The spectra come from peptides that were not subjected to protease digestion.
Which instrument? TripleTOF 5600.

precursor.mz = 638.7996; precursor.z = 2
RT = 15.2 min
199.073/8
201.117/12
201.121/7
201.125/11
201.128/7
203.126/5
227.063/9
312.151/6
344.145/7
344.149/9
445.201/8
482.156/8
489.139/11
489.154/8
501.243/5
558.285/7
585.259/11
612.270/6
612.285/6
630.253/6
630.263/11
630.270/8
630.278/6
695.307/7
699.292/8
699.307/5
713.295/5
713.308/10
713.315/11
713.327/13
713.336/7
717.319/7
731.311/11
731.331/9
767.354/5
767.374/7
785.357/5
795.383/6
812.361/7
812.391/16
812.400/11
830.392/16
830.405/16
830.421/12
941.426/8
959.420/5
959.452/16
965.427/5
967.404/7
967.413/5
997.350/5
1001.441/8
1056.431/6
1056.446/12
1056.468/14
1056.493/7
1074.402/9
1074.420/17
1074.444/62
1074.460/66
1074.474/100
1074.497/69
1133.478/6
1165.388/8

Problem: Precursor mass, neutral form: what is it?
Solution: Neutral mass = 2 × (m/z − 1.00728) = 1275.585 Da.

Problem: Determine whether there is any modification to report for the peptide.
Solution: Negative.

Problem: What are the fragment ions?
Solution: 201.125 (b2); 501.243 (b5); 630.270 (b6); 731.311 (b7); 830.392 (b8); 959.420 (b9); 1074.460 (b10); 312.151 (b3-18); 612.270 (b6-18); 713.308 (b7-18); 812.391 (b8-18); 941.426 (b9-18); 1056.446 (b10-18); 630.278 (prec-17^2); 344.145 (int VED)

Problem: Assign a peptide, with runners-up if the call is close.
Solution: ISEGNETVEDIA
Chance of being right: 99%

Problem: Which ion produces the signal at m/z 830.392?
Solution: The peak at m/z 830.392 comes from b8, that is, the first 8 residues (ISEGNETV), charge 1+.

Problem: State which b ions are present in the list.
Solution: b2, b5, b6, b7, b8, b9 and b10.

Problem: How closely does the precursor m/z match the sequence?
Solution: The error is +1.3 ppm relative to the theoretical m/z of 638.7988.

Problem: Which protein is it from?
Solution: Sodium/potassium-transporting ATPase subunit alpha-1 (ATP1A1, P05023), residues 634 to 645 (not unique: other genes encoding it, 2).